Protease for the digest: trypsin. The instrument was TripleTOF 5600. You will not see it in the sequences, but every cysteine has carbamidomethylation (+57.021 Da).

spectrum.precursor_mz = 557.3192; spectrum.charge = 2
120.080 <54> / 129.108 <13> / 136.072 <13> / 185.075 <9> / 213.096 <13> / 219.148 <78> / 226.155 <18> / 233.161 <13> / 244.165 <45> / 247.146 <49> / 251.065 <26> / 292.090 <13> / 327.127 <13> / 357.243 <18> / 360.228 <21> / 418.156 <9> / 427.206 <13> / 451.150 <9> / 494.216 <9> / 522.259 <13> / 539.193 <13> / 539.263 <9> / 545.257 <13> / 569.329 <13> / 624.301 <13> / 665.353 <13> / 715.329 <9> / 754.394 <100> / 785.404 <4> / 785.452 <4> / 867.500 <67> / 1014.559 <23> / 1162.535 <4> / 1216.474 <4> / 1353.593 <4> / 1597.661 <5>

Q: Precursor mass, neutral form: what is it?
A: In daltons, 1112.624, from (m/z − 1.00728) × 2.

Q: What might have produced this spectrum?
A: VFLANPDLPK
Estimated probability: 99%

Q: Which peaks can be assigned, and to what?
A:
754.394,y7
219.148,a2
867.500,y8
120.080,imm F
247.146,b2
244.165,y2
1014.559,y9
360.228,b3
226.155,y2-H2O
357.243,y3
327.127,int. NPD
569.329,y5
665.353,y6-H2O

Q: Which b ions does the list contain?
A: b2 and b3.

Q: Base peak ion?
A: mz=754.394; ion=y7; description=the last 7 residues (ANPDLPK), charge 1+

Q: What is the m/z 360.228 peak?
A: m/z 360.228 is identified as b3, representing the first 3 residues (VFL), charge 1+.

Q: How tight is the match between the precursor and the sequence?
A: m/z (calc) = 557.3188; error = +0.8 ppm.